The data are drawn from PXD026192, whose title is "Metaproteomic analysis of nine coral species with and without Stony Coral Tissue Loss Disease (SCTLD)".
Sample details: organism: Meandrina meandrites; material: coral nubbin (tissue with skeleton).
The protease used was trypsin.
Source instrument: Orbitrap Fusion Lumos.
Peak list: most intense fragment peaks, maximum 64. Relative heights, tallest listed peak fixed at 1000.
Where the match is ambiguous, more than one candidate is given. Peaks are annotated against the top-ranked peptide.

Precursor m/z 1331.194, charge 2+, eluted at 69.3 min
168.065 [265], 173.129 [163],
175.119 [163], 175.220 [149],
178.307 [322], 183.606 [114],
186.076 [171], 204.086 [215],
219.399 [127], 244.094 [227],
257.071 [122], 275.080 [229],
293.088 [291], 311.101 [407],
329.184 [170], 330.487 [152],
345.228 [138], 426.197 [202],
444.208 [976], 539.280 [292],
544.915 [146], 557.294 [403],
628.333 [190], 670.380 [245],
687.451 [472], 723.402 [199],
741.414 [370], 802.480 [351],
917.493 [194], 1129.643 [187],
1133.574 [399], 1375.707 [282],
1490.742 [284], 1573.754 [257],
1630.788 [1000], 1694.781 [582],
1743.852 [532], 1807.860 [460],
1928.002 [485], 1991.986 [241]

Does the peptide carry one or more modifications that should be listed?
Modified: yes (oxidation on M11).

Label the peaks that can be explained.
175.119 → y1
345.228 → y3
687.451 → y6
802.480 → y7
917.493 → y8
1133.574 → y10
1375.707 → y12
1490.742 → y13
1694.781 → y15
1807.860 → y16
1991.986 → y18
329.184 → b3
444.208 → b4
557.294 → b5
670.380 → b6
741.414 → b7
1630.788 → y15-CH4SO
1928.002 → y18-CH4SO
426.197 → b4-H2O
539.280 → b5-H2O
723.402 → b7-H2O
173.129 → a2
244.094 → internal QD

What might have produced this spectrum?
SLQDIIAILGM[Oxidation]DELSEDDKLTVAR - 99%

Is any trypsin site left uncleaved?
1 in total, after K19.

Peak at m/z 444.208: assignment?
m/z 444.208: b4, the first 4 residues (SLQD), charge 1+.

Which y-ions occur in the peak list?
y1, y3, y6, y7, y8, y10, y12, y13, y15, y16 and y18.